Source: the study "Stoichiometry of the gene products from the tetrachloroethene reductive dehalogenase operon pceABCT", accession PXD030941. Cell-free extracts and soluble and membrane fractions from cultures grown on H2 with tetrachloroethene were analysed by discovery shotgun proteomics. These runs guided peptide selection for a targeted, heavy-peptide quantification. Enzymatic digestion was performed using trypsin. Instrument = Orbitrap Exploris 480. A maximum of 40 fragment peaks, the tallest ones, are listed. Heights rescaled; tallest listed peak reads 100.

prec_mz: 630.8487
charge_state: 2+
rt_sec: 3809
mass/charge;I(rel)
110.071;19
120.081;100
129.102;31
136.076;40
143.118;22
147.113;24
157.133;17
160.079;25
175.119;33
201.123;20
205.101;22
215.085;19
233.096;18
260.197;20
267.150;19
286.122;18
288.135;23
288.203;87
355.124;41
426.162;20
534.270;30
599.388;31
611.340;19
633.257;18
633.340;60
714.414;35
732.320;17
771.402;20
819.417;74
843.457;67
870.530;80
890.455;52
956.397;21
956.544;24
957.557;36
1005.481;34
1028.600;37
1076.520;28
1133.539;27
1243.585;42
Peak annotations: 129.102 (y_1-H2O), 147.113 (y_1), 205.101 (a_2), 215.085 (b_2-H2O), 233.096 (b_2), 260.197 (y_2), 286.122 (b_3-H2O), 611.340 (PTAILD internal), 870.530 (y_8), 957.557 (y_9), 1028.600 (y_10)
Call: MTASPTAILDIK
Conf.: very likely, 90%
Modified residues: none | Error: +2.6 ppm | Order taken from the database: M1-T2, P5-D10
Further peaks fit a co-eluting peptide: QGADAWVMDLR, 2+, precursor 631.30. Ions: 175.119 (y_1), 288.203 (y_2), 534.270 (y_4), 633.340 (y_5), 819.417 (y_6), 890.455 (y_7), 1005.481 (y_8), 1076.520 (y_9), 1133.539 (y_10)